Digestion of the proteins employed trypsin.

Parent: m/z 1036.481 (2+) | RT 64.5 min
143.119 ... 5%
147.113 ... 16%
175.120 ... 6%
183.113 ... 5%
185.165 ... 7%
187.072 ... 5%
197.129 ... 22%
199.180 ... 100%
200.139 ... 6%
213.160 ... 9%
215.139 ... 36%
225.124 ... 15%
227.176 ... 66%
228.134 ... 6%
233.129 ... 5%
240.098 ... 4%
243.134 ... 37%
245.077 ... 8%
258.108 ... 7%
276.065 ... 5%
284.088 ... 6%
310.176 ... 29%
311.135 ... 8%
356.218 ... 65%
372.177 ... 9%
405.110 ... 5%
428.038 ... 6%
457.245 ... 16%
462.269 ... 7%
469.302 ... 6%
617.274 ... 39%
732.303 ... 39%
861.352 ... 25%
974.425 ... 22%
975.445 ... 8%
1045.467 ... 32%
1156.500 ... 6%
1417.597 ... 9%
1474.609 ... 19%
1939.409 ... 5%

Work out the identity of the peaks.
199.18 -> a2, 227.18 -> b2, 356.22 -> b3, 617.27 -> y4, 732.30 -> y5, 243.13 -> int(IE), 215.14 -> int(IE-CO), 1045.47 -> y8, 310.18 -> y2, 861.35 -> y6, 974.43 -> y7, 1474.61 -> y12, 457.25 -> y3, 147.11 -> y1, 225.12 -> int(IE-H2O), 372.18 -> int(ELE), 1417.60 -> y11, 245.08 -> int(DE), 258.11 -> int(EQ), 1156.50 -> y9-NH3, 469.30 -> b4, 187.07 -> int(EG), 405.11 -> int(EDC(+57.02)), 276.07 -> int(DC(+57.02)), 240.10 -> int(EQ-H2O)

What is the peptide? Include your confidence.
LIELEGDEQALEDC(+57.02)FYK
Probability: 0.99

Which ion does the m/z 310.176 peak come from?
At m/z 310.176 the ion is y2, which denotes the last 2 residues (YK), charge 1+.

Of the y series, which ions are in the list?
y1, y2, y3, y4, y5, y6, y7, y8, y11 and y12.